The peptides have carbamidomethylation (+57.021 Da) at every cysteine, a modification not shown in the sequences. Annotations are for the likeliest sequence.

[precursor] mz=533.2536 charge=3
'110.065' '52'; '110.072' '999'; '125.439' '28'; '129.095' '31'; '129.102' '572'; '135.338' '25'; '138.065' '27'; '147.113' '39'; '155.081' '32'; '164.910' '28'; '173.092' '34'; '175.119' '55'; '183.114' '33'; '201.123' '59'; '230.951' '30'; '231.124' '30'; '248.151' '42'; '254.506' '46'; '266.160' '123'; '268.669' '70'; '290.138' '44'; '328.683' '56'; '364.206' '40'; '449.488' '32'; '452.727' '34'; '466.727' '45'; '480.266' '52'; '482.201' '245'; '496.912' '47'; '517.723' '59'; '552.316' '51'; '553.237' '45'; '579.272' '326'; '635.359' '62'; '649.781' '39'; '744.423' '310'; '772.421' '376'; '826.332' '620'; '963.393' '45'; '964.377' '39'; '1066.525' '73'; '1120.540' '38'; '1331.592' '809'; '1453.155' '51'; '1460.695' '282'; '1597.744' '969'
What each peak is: 110.072 Imm-H; 1597.744 parent; 826.332 y(6); 772.421 b(7); 579.272 y(4); 744.423 a(7); 1460.695 y(12); 482.201 y(7)²⁺; 266.160 b(2); 635.359 b(6); 517.723 y(8)²⁺; 175.119 y(1); 553.237 y(9)²⁺; 466.727 b(8)²⁺; 963.393 y(7); 290.138 y(4)²⁺; 248.151 b(2)-H2O
Call: HKNLAAHCSPCFR
Estimated confidence: confident
Molecular formula: C67H104N24O18S2; Calculated mass: 1596.7402 Da; Precursor mass error: -0.8 ppm; Explained intensity: 65%; Protein match: Small ribosomal subunit protein uS17 (NEMVEDRAFT_v1g239074, A7RL80); Precursor neutral mass: 1596.739 Da; Stretches of unproven order: N3-L4, P10-F12

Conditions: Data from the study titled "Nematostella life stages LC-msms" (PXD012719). Taxonomy: Nematostella vectensis. Proteolytic enzyme: trypsin. Instrument used: Q Exactive. These are deconvoluted peaks, so an ion of higher charge, the precursor included, can appear at its 1+ m/z.